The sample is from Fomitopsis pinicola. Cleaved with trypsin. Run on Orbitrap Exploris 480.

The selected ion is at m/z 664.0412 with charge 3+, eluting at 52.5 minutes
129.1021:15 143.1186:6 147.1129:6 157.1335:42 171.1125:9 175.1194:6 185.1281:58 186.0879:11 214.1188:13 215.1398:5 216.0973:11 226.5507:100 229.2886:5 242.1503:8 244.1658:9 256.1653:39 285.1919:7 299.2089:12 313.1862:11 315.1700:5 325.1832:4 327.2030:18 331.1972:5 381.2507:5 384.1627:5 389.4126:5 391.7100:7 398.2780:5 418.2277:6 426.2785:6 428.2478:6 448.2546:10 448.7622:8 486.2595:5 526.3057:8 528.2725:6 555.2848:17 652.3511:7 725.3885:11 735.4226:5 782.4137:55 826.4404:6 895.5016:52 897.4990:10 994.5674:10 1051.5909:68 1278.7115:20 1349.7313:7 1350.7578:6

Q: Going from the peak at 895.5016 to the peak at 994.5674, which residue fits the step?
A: The spacing comes out at 99.0658. That corresponds to valine (V), residue mass 99.0684.

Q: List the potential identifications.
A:
  LAAAVTNAGGIGVIGGIHSSPK, probability 99%

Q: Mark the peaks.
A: 129.10 is y1-H2O; 143.12 is AV-CO internal; 147.11 is y1; 157.13 is a2; 171.11 is AV internal; 185.13 is b2; 186.09 is NA internal; 214.12 is AAA internal; 216.10 is TN internal; 242.15 is AAV internal; 244.17 is y2; 256.17 is b3; 299.21 is a4; 313.19 is y3-H2O; 327.20 is b4; 331.20 is y3; 391.71 is y8 2+; 418.23 is y4; 448.25 is y9 2+; 526.31 is y11 2+; 555.28 is y5; 725.39 is y7; 782.41 is y8; 826.44 is b10; 895.50 is y9; 994.57 is y10; 1051.59 is y11; 1278.71 is y14; 1349.73 is y15